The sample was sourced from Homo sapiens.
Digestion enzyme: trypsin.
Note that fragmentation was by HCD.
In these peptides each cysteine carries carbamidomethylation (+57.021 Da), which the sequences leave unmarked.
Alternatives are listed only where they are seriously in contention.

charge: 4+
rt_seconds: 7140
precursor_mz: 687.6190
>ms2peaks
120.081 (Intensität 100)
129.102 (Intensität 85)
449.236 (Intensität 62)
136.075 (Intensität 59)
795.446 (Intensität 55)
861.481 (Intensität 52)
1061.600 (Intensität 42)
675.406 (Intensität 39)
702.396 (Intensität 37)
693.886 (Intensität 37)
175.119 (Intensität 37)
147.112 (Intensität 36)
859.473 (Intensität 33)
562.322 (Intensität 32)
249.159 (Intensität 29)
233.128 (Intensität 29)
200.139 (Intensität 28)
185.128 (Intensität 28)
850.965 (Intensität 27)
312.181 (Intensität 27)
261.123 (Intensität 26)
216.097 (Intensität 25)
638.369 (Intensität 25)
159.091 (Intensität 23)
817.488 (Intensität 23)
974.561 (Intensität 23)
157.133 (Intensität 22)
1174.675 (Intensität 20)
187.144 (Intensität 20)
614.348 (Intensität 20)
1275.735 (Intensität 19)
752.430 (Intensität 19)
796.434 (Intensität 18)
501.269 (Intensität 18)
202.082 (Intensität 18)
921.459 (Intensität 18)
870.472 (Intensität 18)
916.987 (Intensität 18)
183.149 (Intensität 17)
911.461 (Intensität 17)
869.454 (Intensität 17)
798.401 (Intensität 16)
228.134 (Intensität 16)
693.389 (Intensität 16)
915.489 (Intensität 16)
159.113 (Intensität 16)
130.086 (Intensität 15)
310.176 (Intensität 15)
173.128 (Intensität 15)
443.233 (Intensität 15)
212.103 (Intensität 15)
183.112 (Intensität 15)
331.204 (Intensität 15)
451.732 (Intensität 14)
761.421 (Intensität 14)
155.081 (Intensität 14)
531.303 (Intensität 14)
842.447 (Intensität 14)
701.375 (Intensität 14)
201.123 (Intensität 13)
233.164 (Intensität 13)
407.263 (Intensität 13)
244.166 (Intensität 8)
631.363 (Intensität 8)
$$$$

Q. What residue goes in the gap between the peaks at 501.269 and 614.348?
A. The spacing of 113.079 matches leucine or isoleucine (L/I), whose residue mass is 113.084.

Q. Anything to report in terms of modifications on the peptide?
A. Yes. Mods: carbamylation on the N-terminus.

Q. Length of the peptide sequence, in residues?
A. The peptide is 23 residues long.

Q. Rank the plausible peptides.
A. (carb)-KLSELSNSQQSVQTLSLWLIHHR - 0.99

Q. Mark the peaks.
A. y_1 +R at 175.119 | y_2 +H at 312.181 | y_3 +H at 449.236 | y_4 +I at 562.322 | y_5 +L at 675.406 | y_6 +W at 861.481 | y_7 +L at 974.561 | y_8 +S at 1061.600 | y_8²⁺ at 531.303 | y_9 +L at 1174.675 | y_10 +T at 1275.735 | y_10²⁺ at 638.369 | y_11²⁺ +Q at 702.396 | y_13²⁺ +SV at 795.446 | y_14²⁺ +Q at 859.473 | b_4 at 501.269 | b_5 +L at 614.348 | b_6 +S at 701.375 | b_8²⁺ +NS at 451.732 | y_11-H2O²⁺ at 693.389 | y_11-NH3²⁺ at 693.886 | y_14-NH3²⁺ at 850.965 | b_7-NH3 at 798.401 | int(LS-CO) at 173.128 | int(LS-H2O) at 183.112 | int(VQ-CO) at 200.139 | int(LS) at 201.123 | int(SN) at 202.082 | int(SQ) at 216.097 | int(VQ) at 228.134 | W immonium at 159.091

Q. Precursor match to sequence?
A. Calculation gives m/z 687.6201, hence an error of -1.7 ppm.

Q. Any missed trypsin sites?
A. The missed-cleavage count is 1, with no cut after K1.